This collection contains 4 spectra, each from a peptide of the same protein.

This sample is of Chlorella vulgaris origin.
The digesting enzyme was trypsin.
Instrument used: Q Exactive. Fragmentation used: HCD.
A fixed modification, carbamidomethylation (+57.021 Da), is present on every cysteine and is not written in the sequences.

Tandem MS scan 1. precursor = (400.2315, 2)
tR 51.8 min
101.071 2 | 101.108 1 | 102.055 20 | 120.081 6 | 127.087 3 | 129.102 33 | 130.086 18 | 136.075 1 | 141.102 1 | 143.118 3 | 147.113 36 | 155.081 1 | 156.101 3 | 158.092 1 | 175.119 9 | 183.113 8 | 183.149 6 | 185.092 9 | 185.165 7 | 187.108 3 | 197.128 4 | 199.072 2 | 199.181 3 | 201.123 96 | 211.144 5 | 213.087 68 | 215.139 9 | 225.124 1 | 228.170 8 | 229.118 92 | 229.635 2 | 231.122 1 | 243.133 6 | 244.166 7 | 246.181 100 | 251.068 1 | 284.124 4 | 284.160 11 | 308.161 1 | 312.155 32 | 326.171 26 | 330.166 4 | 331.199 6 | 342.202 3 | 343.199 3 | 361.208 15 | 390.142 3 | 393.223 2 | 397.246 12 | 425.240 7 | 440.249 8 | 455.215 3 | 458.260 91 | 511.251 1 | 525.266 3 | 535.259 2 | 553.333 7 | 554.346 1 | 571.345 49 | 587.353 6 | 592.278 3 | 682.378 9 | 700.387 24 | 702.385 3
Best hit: VELPDVK
Assignment confidence: confident
Other contenders: none
Peak annotations: {"y1": 147.113, "y2": 246.181, "y3": 361.208, "y4": 458.260, "y4++": 229.635, "y5": 571.345, "y6": 700.387, "b2": 229.118, "b3": 342.202, "y1-H2O": 129.102, "y1-NH3": 130.086, "y2-H2O": 228.170, "y3-H2O": 343.199, "y4-H2O": 440.249, "y5-H2O": 553.333, "y6-H2O": 682.378, "a2": 201.123, "internal LP-CO": 183.149, "internal PD-CO": 185.092, "internal LP": 211.144, "internal PD": 213.087, "internal EL-CO": 215.139, "internal EL-H2O": 225.124, "internal EL": 243.133, "internal PDV": 312.155, "internal LPD": 326.171, "internal LPDV": 425.240, "internal ELPD": 455.215, "imm(K)": 101.108, "imm(E)": 102.055}

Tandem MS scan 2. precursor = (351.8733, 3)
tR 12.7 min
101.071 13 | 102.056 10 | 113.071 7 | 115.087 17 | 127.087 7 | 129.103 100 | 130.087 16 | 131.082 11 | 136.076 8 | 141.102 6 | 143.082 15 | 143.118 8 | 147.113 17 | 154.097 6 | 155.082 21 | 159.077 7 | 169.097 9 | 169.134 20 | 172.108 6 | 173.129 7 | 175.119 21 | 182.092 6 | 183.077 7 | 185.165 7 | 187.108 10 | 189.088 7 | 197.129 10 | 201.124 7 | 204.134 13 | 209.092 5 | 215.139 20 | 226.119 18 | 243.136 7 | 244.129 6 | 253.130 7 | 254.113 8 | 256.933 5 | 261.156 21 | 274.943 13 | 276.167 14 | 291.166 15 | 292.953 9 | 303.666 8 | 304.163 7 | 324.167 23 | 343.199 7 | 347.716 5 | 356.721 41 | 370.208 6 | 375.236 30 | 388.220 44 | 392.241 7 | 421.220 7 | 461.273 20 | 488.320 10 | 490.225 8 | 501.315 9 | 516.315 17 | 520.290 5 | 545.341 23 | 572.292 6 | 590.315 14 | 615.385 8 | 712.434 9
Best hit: QAAAPVKPSGK
Assignment confidence: confident
Other contenders: none
Peak annotations: {"y1": 147.113, "y2": 204.134, "y3": 291.166, "y4": 388.220, "y5": 516.315, "y6": 615.385, "y7": 712.434, "y7++": 356.721, "y8++": 392.241, "y1-H2O": 129.103, "y1-NH3": 130.087, "y2-NH3": 187.108, "y4-H2O": 370.208, "y7-H2O++": 347.716, "b2-H2O": 182.092, "b2-NH3": 183.077, "b3-H2O": 253.130, "b3-NH3": 254.113, "b4-H2O": 324.167, "b5-H2O": 421.220, "b6-H2O": 520.290, "a1": 101.071, "a2": 172.108}

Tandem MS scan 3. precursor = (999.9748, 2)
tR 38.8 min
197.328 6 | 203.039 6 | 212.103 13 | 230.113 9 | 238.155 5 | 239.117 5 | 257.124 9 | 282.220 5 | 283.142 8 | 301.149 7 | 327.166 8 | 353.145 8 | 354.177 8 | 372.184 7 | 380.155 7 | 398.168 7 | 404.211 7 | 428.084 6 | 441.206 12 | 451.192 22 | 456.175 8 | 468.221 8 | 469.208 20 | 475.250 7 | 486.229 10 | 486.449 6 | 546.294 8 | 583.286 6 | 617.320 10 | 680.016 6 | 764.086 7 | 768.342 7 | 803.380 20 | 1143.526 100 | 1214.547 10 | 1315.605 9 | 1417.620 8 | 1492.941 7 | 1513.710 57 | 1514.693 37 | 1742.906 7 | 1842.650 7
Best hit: AGTAANPTTAPQDDAAAAGAEK
Assignment confidence: confident
Other contenders: none
Peak annotations: {"y4": 404.211, "y5": 475.250, "y6": 546.294, "y7": 617.320, "y9": 803.380, "y12": 1143.526, "y13": 1214.547, "y14": 1315.605, "y16": 1513.710, "b3": 230.113, "b4": 301.149, "b5": 372.184, "b6": 486.229, "b7": 583.286, "b3-H2O": 212.103, "b4-H2O": 283.142, "b5-H2O": 354.177, "b6-H2O": 468.221, "b6-NH3": 469.208, "b9-NH3": 768.342, "internal AAN": 257.124}

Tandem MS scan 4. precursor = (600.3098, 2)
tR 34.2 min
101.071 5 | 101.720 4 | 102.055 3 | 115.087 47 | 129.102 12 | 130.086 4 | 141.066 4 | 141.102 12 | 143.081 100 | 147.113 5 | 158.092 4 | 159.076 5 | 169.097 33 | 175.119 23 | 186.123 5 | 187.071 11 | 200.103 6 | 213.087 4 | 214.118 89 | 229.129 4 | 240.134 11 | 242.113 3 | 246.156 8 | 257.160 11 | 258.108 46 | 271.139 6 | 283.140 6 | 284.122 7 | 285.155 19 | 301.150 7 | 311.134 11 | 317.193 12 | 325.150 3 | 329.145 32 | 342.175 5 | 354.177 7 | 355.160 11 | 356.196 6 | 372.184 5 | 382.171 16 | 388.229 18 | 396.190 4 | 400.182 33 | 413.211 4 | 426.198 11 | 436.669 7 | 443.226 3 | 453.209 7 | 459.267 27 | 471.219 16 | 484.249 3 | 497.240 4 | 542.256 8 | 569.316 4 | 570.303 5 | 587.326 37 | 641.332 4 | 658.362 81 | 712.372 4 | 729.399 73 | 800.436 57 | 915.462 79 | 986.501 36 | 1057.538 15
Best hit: AAAADAAAQAAAAR
Assignment confidence: confident
Other contenders: none
Peak annotations: {"y1": 175.119, "y2": 246.156, "y3": 317.193, "y4": 388.229, "y5": 459.267, "y6": 587.326, "y7": 658.362, "y8": 729.399, "y9": 800.436, "y10": 915.462, "y11": 986.501, "y12": 1057.538, "b2": 143.081, "b3": 214.118, "b4": 285.155, "b5": 400.182, "b6": 471.219, "b7": 542.256, "y1-NH3": 158.092, "y2-NH3": 229.129, "y6-NH3": 570.303, "y7-NH3": 641.332, "y8-NH3": 712.372, "b5-H2O": 382.171, "b6-H2O": 453.209, "a2": 115.087, "a3": 186.123, "a4": 257.160, "a5": 372.184, "a6": 443.226, "internal AD-CO": 159.076, "internal AD": 187.071, "internal AQ": 200.103, "internal AAD": 258.108, "internal AAQ": 271.139, "internal AAAD": 329.145, "internal AAAQ": 342.175, "imm(Q)": 101.071}

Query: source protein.
Uncharacterized protein (D9Q98_008305, A0A9D4TGG3).

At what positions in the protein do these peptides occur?
AGTAANPTTAPQDDAAAAGAEK (51-72), VELPDVK (186-192), AAAADAAAQAAAAR (373-386), QAAAPVKPSGK (454-464).

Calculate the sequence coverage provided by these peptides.
A total of 54 of 522 residues (10%).